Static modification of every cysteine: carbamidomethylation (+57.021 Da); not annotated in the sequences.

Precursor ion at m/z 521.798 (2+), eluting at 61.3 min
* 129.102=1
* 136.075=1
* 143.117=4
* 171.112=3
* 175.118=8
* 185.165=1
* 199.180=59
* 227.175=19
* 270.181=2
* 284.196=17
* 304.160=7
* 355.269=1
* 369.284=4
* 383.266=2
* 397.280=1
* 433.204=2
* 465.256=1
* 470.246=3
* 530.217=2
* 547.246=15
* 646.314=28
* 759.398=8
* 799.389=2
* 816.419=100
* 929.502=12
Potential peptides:
  LLGLVNEER (99%)
Matched intensity: 97%; Bonds covered: 8 of 8; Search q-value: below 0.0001; From protein: aldehyde dehydrogenase (NAD(+)) (AXG93_4697s1420, A0A176VR80); Taxon: Marchantia polymorpha; Measured neutral mass: 1041.581 Da; Order not shown by the fragments: none
Fragment annotation:
m/z 175.12: y1
m/z 304.16: y2
m/z 433.20: y3
m/z 547.25: y4
m/z 646.31: y5
m/z 759.40: y6
m/z 816.42: y7
m/z 929.50: y8
m/z 465.26: y8++
m/z 227.18: b2
m/z 284.20: b3
m/z 397.28: b4
m/z 530.22: y4-NH3
m/z 799.39: y7-NH3
m/z 199.18: a2
m/z 369.28: a4
m/z 143.12: internal LG-CO
m/z 171.11: internal LG
m/z 270.18: internal GLV
m/z 383.27: internal LGLV

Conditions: Species of origin: Marchantia polymorpha. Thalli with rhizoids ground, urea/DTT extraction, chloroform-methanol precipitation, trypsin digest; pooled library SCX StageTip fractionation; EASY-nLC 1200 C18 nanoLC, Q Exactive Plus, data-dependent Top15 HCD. Sample details: run type: fraction series; material: thallus with rhizoids; pooled conditions: Tak-1, Tak-2, Mpfer-1, Mpmri-1; extract: strong cation exchange fractionation; fraction: SCX fraction 8. Protease for the digest: trypsin. MS/MS on Q Exactive Plus, fragmentation by HCD.